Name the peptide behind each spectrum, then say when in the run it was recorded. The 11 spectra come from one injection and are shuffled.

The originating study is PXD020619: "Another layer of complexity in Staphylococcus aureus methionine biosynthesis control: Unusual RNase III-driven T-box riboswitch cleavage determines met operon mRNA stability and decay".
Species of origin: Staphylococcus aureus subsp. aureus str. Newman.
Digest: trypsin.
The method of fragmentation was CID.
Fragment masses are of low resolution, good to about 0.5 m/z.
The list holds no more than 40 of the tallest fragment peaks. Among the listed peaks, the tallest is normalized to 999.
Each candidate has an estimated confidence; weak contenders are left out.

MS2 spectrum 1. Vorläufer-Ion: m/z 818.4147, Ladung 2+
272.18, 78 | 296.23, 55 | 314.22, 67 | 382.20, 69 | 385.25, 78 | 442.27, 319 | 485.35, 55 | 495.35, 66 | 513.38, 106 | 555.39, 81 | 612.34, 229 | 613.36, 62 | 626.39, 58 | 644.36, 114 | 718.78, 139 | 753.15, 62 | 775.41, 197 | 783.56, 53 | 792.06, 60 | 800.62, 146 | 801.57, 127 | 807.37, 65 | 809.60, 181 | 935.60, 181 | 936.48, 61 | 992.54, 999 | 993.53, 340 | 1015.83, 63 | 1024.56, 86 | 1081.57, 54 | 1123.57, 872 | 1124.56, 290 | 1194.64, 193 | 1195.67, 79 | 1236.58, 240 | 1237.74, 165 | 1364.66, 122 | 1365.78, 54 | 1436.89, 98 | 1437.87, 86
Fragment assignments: 272.18 = y2+, 385.25 = y3+, 442.27 = y4+, 555.39 = y5+, 612.34 = y6+, 775.41 = y7+, 935.60 = y8+, 992.54 = y9+, 1123.57 = y10+, 1236.58 = y11+, 1436.89 = y13+, 718.78 = y13++, 513.38 = b5+, 644.36 = b6+, 1024.56 = b9+, 1081.57 = b10+, 1194.64 = b11+, 1364.66 = b13+, 382.20 = b4-H2O+, 495.35 = b5-H2O+, 626.39 = b6-H2O+, 485.35 = a5+, 809.60 = parent-H2O++, 613.36 = y6+ M+1, 936.48 = y8+ M+1, 993.53 = y9+ M+1, 1124.56 = y10+ M+1, 1195.67 = b11+ M+1, 1237.74 = y11+ M+1, 1365.78 = b13+ M+1, 1437.87 = y13+ M+1
Candidates, best first:
1) AQSLIMGC(+57.02)YGIGISR(+10.01) [99%]
RT (min): 98.0

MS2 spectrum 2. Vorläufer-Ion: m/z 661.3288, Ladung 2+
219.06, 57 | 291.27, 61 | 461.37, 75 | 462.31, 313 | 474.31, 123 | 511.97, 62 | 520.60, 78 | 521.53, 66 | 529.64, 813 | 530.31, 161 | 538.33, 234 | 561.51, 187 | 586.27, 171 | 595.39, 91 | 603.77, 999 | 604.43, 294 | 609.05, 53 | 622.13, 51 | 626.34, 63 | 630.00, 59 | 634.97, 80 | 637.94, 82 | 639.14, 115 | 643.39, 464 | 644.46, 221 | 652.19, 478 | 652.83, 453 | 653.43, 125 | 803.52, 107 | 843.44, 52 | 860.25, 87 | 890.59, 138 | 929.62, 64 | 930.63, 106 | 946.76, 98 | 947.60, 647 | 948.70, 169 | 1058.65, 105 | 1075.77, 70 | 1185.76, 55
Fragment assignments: 291.27 = y2+, 462.31 = y4+, 561.51 = y5+, 803.52 = y7+, 890.59 = y8+, 947.60 = y9+, 474.31 = y9++, 1075.77 = y10+, 538.33 = y10++, 603.77 = y11++, 929.62 = y9-H2O+, 930.63 = y9-NH3+, 1058.65 = y10-NH3+, 843.44 = b8-NH3+, 219.06 = a2+, 652.19 = parent-H2O++, 948.70 = y9+ M+1
Candidates, best first:
1) DMQGSNQVGNK(+8.01)K(+8.01) [99%]
RT (min): 16.6

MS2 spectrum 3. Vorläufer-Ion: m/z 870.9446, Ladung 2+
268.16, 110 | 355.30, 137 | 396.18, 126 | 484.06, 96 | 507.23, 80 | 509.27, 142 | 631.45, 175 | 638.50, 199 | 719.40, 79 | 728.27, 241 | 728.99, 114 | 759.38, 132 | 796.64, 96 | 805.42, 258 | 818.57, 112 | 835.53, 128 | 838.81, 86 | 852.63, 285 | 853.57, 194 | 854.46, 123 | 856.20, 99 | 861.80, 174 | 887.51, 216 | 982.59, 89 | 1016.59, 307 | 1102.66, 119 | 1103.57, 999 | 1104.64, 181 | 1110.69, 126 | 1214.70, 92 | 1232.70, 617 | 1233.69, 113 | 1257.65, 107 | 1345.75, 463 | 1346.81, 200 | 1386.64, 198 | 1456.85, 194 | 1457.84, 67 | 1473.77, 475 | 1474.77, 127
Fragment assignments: 355.30 = y3+, 631.45 = y5+, 759.38 = y6+, 887.51 = y7+, 1016.59 = y8+, 1103.57 = y9+, 1232.70 = y10+, 1345.75 = y11+, 1473.77 = y12+, 805.42 = y13++, 268.16 = b2+, 396.18 = b3+, 509.27 = b4+, 638.50 = b5+, 982.59 = b8+, 1110.69 = b9+, 1257.65 = b10+, 1386.64 = b11+, 1214.70 = y10-H2O+, 796.64 = y13-H2O++, 861.80 = parent-H2O++, 1104.64 = y9+ M+1, 1233.69 = y10+ M+1, 1346.81 = y11+ M+1, 1474.77 = y12+ M+1
Candidates, best first:
1) MK(+8.01)QLESEQQFESLK(+8.01) [99%]
RT (min): 58.7

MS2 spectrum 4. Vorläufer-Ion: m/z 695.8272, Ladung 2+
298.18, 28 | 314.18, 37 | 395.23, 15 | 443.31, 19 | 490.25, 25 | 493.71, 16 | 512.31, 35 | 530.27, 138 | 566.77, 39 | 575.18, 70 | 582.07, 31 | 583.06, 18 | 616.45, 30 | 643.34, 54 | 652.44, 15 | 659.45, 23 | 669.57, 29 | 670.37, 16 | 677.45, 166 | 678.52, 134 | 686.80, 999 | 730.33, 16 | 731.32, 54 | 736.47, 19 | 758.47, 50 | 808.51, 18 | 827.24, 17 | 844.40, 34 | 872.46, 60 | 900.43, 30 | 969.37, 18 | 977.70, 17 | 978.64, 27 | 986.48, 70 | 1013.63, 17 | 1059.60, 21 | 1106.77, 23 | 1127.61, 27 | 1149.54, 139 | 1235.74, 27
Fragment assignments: 314.18 = y2+, 443.31 = y3+, 530.27 = y4+, 643.34 = y5+, 758.47 = y6+, 872.46 = y7+, 986.48 = y8+, 1149.54 = y9+, 512.31 = y4-H2O+, 616.45 = b5-NH3+, 730.33 = b6-H2O+, 731.32 = b6-NH3+, 844.40 = b7-NH3+, 1059.60 = b9-H2O+, 686.80 = parent-H2O++
Candidates, best first:
1) QIYNNDISEER(+10.01) [99%]
RT (min): 48.0

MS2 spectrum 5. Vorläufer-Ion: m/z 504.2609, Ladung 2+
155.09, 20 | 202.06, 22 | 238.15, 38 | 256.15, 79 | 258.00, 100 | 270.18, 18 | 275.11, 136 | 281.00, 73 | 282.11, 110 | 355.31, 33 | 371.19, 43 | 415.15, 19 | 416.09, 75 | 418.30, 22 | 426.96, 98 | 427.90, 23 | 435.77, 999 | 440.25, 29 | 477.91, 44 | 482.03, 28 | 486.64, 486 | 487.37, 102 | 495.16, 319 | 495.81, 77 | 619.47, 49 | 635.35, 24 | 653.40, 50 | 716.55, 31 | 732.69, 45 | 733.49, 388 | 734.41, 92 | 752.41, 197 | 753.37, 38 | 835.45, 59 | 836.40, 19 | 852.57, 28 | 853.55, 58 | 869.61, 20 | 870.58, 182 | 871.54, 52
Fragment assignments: 256.15 = y2+, 355.31 = y3+, 619.47 = y5+, 733.49 = y6+, 870.58 = y7+, 435.77 = y7++, 275.11 = b2+, 653.40 = b5+, 752.41 = b6+, 716.55 = y6-NH3+, 852.57 = y7-H2O+, 426.96 = y7-H2O++, 371.19 = b3-H2O+, 635.35 = b5-H2O+, 835.45 = b7-H2O+, 495.16 = parent-H2O++, 753.37 = b6+ M+1, 871.54 = y7+ M+1
Candidates, best first:
1) HHNTYVTK(+8.01) [99%]
RT (min): 11.3

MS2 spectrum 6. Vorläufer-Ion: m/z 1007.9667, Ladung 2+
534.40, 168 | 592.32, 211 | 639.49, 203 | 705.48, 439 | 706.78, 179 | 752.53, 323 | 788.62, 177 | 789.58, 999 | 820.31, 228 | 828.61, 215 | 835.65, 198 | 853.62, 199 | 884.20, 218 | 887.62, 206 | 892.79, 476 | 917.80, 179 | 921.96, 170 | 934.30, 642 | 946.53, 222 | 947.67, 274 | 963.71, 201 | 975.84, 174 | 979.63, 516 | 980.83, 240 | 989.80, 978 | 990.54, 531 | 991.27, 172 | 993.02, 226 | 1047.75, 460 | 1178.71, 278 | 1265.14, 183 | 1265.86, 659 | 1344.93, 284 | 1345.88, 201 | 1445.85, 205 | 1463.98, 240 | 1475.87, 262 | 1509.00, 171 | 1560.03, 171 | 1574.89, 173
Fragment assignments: 592.32 = y5+, 705.48 = y6+, 934.30 = y8+, 1047.75 = y9+, 1178.71 = y10+, 1265.86 = y11+, 1509.00 = y13+, 828.61 = y14++, 892.79 = y15++, 884.20 = y15-H2O++, 820.31 = b7-NH3+ or y7+
Candidates, best first:
1) TEEFNESMINDIK(+8.01)EGDK(+8.01) [99%]
RT (min): 83.1

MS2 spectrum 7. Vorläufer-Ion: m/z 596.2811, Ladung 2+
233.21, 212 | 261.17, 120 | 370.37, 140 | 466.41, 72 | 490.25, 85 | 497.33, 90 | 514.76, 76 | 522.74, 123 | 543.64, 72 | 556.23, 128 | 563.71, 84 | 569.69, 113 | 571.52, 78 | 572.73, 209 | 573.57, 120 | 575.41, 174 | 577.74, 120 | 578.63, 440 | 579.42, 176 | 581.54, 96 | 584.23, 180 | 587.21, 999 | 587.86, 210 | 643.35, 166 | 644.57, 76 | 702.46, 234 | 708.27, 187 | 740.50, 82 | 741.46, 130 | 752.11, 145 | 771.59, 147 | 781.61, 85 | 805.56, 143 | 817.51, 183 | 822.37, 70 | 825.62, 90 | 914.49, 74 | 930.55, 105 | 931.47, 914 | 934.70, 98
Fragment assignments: 370.37 = y3+, 702.46 = y6+, 817.51 = y7+, 931.47 = y8+, 466.41 = y8++, 261.17 = b2+, 490.25 = b4+, 822.37 = b7+, 914.49 = y8-NH3+, 233.21 = a2+, 587.21 = parent-H2O++
Candidates, best first:
1) FLNDSNMSQK(+8.01) [99%]
RT (min): 44.6

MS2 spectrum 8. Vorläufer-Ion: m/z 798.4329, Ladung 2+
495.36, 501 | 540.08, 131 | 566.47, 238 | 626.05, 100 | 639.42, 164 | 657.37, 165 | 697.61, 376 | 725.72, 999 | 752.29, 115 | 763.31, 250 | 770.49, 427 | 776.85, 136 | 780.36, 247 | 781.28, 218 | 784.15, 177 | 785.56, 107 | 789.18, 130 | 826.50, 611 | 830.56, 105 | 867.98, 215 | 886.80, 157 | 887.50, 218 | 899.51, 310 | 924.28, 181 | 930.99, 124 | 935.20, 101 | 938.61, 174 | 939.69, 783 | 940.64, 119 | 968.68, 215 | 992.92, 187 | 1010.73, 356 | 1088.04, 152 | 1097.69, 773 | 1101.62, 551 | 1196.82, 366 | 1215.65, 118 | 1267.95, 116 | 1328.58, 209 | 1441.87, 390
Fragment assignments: 495.36 = y4+, 566.47 = y5+, 697.61 = y6+, 826.50 = y7+, 939.69 = y8+, 1010.73 = y9+, 1097.69 = y10+, 1196.82 = y11+, 1267.95 = y12+, 657.37 = b8+, 770.49 = b9+, 899.51 = b10+, 1101.62 = b12+, 1215.65 = b13+, 1441.87 = b15+, 639.42 = b8-H2O+, 940.64 = y8+ M+1
Candidates, best first:
1) GAEAAVSAIEMANLLK(+8.01) [99%]
RT (min): 121.0

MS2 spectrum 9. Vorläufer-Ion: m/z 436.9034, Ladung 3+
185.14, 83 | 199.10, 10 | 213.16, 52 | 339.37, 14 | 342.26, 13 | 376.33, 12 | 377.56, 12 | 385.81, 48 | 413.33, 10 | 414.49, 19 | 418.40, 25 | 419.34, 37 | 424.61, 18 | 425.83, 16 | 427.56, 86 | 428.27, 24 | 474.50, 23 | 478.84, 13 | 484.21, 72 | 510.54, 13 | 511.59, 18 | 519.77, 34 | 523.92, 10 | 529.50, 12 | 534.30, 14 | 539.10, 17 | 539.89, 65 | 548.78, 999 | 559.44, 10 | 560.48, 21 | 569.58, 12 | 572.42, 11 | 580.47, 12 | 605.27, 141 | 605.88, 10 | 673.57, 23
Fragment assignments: 427.56 = y7++, 484.21 = y8++, 548.78 = y9++, 605.27 = y10++, 213.16 = b2+, 673.57 = b6+, 539.89 = y9-H2O++, 385.81 = b7-H2O++, 185.14 = a2+
Candidates, best first:
1) VIELSMDEAR(+10.01)K(+8.01) [99%]
RT (min): 57.3

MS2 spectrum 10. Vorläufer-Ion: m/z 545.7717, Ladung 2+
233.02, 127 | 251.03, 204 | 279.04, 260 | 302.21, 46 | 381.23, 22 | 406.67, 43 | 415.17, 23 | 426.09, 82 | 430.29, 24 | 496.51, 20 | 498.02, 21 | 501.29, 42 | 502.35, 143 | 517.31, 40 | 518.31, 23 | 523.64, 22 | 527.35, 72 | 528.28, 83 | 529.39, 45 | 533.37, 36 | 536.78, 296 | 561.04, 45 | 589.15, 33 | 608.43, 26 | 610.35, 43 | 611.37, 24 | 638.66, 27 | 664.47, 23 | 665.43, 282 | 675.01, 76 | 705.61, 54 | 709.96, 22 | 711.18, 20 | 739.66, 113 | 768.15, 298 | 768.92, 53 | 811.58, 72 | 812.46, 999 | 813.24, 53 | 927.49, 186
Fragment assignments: 302.21 = y2+, 415.17 = y3+, 502.35 = y4+, 665.43 = y5+, 812.46 = y6+, 927.49 = y7+, 279.04 = b2+, 426.09 = b3+, 589.15 = b4+, 251.03 = a2+, 536.78 = parent-H2O++
Candidates, best first:
1) YDFYSIFK(+8.01) [99%]
RT (min): 121.1

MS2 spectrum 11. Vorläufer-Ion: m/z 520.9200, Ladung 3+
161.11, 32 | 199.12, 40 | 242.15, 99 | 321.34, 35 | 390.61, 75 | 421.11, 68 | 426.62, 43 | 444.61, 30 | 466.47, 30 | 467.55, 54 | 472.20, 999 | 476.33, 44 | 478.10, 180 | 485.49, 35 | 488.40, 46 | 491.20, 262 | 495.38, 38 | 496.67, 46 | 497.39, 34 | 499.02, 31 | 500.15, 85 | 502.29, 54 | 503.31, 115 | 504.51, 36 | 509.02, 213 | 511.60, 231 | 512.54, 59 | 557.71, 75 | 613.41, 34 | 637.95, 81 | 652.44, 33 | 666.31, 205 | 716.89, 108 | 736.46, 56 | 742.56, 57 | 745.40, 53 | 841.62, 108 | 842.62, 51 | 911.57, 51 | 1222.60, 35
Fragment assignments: 321.34 = y2+, 161.11 = y2++, 652.44 = y5+, 426.62 = y7++, 476.33 = y8++, 557.71 = y9++, 637.95 = y10++, 666.31 = y11++, 444.61 = y11+++, 716.89 = y12++, 745.40 = y13++, 497.39 = y13+++, 499.02 = b10++, 472.20 = y12-H2O+++, 736.46 = y13-H2O++, 1222.60 = b12-H2O+
Candidates, best first:
1) AGTGC(+57.02)YVSISEDK(+8.01)R(+10.01) [99%]
RT (min): 43.0